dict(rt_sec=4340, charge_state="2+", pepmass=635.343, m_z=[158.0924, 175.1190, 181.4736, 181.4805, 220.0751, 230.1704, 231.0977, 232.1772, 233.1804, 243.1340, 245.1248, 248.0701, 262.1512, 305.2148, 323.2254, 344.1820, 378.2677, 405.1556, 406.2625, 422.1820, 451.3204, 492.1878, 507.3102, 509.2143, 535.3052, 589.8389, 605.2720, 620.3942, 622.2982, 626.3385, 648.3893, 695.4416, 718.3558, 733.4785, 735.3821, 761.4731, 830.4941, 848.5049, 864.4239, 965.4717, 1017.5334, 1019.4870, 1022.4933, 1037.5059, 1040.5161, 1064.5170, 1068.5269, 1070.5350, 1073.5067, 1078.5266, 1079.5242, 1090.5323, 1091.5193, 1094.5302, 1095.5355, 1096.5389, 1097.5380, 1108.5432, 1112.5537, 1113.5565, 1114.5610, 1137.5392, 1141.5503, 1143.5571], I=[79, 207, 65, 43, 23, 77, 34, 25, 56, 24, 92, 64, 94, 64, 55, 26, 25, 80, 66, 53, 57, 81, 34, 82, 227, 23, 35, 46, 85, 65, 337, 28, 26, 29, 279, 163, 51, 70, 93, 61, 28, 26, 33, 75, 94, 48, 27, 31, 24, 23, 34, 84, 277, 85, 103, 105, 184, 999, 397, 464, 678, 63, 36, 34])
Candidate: (tmtpro)-TELLSC(cam)SR
Estimated confidence: 99%
Monoisotopic mass: 1268.6719 Da
Share of listed intensity explained: 35%
Cleavages seen: 7 of 7
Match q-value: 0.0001
Precursor neutral mass: 1268.671 Da
Annotation: 158.0924 [y1-NH3], 175.1190 [y1], 245.1248 [y2-NH3], 262.1512 [y2], 305.2148 [whole tag], 378.2677 [a1], 405.1556 [y3-NH3], 406.2625 [b1], 422.1820 [y3], 492.1878 [y4-NH3], 507.3102 [a2], 509.2143 [y4], 535.3052 [b2], 605.2720 [y5-NH3], 620.3942 [a3], 622.2982 [y5], 626.3385 [p-H2O++], 648.3893 [b3], 718.3558 [y6-NH3], 733.4785 [a4], 735.3821 [y6], 761.4731 [b4], 830.4941 [b5-H2O], 848.5049 [b5], 864.4239 [y7]

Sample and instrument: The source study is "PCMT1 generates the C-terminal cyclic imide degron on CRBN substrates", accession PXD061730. Organisms in this study: Homo sapiens and Mus musculus. The sample: run type: fraction series; material: hippocampus; tmt channels: wild type and Crbn knockout mice (4 each); fraction: 7. Enzymatic digestion was performed using trypsin. Instrument: Orbitrap Eclipse; fragmentation: HCD.